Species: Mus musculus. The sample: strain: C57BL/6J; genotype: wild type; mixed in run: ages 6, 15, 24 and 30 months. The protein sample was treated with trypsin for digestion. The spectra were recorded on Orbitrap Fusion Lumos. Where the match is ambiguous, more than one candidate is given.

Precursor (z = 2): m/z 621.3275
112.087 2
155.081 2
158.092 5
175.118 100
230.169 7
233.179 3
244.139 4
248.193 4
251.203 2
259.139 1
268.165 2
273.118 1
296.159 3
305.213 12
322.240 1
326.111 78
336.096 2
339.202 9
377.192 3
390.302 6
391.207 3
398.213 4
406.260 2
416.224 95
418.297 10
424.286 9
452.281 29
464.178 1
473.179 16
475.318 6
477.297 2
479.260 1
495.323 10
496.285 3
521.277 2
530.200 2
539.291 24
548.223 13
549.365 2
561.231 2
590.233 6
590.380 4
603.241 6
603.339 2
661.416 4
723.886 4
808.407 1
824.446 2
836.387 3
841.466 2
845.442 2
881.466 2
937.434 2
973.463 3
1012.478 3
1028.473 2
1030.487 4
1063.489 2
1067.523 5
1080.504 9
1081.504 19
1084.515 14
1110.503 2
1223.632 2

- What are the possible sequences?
  (tmtpro)-TALAM(diox)GADR
Match confidence: strong, 90%

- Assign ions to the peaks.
  175.118 is y1 | 305.213 is tag ion | 158.092 is y1-NH3 | 1067.523 is b8 | 661.416 is b4 | 590.380 is b3 | 836.387 is y8 | 112.087 is imm R-NH3 | 406.260 is b1 | 477.297 is b2 | 881.466 is b6 | 824.446 is b5 | 273.118 is y2-NH3

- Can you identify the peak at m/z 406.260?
  m/z 406.260 is identified as b1, representing the first residue (T), charge 1+.

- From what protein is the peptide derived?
  Electron transfer flavoprotein subunit beta (Etfb, Q9DCW4), residues 77 to 85; number of other genes with the same peptide: 1.

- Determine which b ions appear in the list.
  b1, b2, b3, b4, b5, b6 and b8.

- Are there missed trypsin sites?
  None were missed.